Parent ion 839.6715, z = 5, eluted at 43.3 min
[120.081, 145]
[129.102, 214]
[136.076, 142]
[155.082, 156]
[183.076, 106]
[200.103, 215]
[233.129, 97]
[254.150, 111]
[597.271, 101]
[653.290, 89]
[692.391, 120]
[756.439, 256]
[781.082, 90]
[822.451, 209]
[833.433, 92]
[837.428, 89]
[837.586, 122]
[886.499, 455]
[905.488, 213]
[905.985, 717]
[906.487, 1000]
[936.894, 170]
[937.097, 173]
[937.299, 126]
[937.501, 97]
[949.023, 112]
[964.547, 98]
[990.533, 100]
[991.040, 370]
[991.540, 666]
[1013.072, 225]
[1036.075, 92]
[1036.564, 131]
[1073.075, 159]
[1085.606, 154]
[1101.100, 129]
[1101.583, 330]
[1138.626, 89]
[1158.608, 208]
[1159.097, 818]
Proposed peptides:
  TGKPFFLYLAFPAPHGNLVVPGVPYPSGGGLKGGLQWVKK (prob. 60%)
Annotation: 886.499 -> y17(2+); 756.439 -> y15(2+); 1013.072 -> y20(2+); 129.102 -> y1-18; 1085.606 -> b20(2+); 120.081 -> imm F; 136.076 -> imm Y; 964.547 -> y19(2+); 1036.075 -> b19(2+); 1138.626 -> b10

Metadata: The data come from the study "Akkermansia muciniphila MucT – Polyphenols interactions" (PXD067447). Species: Akkermansia muciniphila ATCC BAA-835. Sample conditions: strain: MucT (ATCC BAA-835); material: cells; medium: basal medium; treatment: vehicle control; time: 21 h. Digest: trypsin. Setup: Orbitrap Exploris 480, HCD.